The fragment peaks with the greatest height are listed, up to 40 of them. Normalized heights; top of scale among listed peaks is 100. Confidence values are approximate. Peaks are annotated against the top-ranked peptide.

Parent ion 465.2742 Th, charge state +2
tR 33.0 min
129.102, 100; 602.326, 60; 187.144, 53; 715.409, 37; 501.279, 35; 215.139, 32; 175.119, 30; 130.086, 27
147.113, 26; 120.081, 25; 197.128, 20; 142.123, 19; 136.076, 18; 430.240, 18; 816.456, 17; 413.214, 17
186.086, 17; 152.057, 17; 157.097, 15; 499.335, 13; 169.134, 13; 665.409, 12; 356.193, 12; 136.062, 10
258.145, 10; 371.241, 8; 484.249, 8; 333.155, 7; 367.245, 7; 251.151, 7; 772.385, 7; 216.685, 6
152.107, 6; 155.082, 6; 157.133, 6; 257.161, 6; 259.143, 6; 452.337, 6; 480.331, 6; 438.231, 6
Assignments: {"y1 +R": 175.119, "y4 +GPT": 430.240, "y5 +A": 501.279, "y6 +T": 602.326, "y7 +I": 715.409, "y8 +T": 816.456, "b2 +IT": 215.139, "y2-NH3": 259.143, "y3-NH3": 356.193, "y4-NH3": 413.214, "y5-NH3": 484.249, "b2-H2O": 197.128, "a2": 187.144, "GP internal": 155.082}
Proposed peptide: ITITAGPTR (0.99)
Precursor mass error: -0.4 ppm
Explained intensity: 47%
Neutral mass: 928.534 Da
Residues the ladder does not order: G6-T8

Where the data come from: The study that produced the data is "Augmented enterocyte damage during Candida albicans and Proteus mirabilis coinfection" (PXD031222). Organisms in this study: Candida albicans and Proteus mirabilis HI4320. Conditions of this sample: strain: HI4320; medium: KBM cell culture medium; treatment: none (unconditioned medium); time: 5 h. The digesting enzyme was trypsin. Which instrument? Q Exactive HF.